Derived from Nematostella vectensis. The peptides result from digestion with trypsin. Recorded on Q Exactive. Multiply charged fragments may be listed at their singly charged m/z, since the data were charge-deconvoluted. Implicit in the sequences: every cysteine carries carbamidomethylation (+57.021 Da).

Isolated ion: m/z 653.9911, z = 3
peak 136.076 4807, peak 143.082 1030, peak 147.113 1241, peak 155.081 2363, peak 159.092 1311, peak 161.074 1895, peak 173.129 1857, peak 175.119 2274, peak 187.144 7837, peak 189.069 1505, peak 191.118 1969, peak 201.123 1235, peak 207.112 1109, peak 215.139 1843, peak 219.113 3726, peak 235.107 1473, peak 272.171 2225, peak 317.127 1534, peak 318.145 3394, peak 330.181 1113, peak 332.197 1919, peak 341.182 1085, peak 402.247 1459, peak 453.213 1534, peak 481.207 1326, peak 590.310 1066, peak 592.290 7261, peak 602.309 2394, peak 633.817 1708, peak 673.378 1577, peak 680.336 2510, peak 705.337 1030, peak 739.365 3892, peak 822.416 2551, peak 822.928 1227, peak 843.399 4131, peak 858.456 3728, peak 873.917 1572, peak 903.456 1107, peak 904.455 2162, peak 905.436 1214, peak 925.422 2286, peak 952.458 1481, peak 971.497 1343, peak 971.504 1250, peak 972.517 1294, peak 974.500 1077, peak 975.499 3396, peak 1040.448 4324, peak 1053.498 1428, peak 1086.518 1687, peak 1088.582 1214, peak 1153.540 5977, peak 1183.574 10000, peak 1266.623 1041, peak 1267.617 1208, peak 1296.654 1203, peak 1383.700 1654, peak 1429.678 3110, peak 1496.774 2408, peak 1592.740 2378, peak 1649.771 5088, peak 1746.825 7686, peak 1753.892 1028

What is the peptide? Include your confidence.
1) GMQFLSIPDKYYDNLR 99%

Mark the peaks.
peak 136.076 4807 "immonium Y", peak 143.082 1030 "unassigned", peak 147.113 1241 "unassigned", peak 155.081 2363 "unassigned", peak 159.092 1311 "unassigned", peak 161.074 1895 "a2", peak 173.129 1857 "unassigned", peak 175.119 2274 "y1", peak 187.144 7837 "unassigned", peak 189.069 1505 "b2", peak 191.118 1969 "unassigned", peak 201.123 1235 "unassigned", peak 207.112 1109 "unassigned", peak 215.139 1843 "unassigned", peak 219.113 3726 "unassigned", peak 235.107 1473 "unassigned", peak 272.171 2225 "unassigned", peak 317.127 1534 "b3", peak 318.145 3394 "unassigned", peak 330.181 1113 "unassigned", peak 332.197 1919 "unassigned", peak 341.182 1085 "PDK internal", peak 402.247 1459 "y3", peak 453.213 1534 "unassigned", peak 481.207 1326 "unassigned", peak 590.310 1066 "unassigned", peak 592.290 7261 "y9++", peak 602.309 2394 "unassigned", peak 633.817 1708 "unassigned", peak 673.378 1577 "unassigned", peak 680.336 2510 "y5", peak 705.337 1030 "unassigned", peak 739.365 3892 "unassigned", peak 822.416 2551 "y13++", peak 822.928 1227 "unassigned", peak 843.399 4131 "y6", peak 858.456 3728 "unassigned", peak 873.917 1572 "unassigned", peak 903.456 1107 "unassigned", peak 904.455 2162 "unassigned", peak 905.436 1214 "unassigned", peak 925.422 2286 "unassigned", peak 952.458 1481 "unassigned", peak 971.497 1343 "y7", peak 971.504 1250 "unassigned", peak 972.517 1294 "unassigned", peak 974.500 1077 "unassigned", peak 975.499 3396 "unassigned", peak 1040.448 4324 "unassigned", peak 1053.498 1428 "unassigned", peak 1086.518 1687 "y8", peak 1088.582 1214 "unassigned", peak 1153.540 5977 "unassigned", peak 1183.574 10000 "y9", peak 1266.623 1041 "unassigned", peak 1267.617 1208 "unassigned", peak 1296.654 1203 "y10", peak 1383.700 1654 "y11", peak 1429.678 3110 "unassigned", peak 1496.774 2408 "y12", peak 1592.740 2378 "unassigned", peak 1649.771 5088 "unassigned", peak 1746.825 7686 "unassigned", peak 1753.892 1028 "y14-H2O"

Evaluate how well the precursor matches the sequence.
A theoretical m/z of 653.9926 puts the error at -2.3 ppm.

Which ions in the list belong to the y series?
y1, y3, y5, y6, y7, y8, y9, y10, y11, y12 and y13.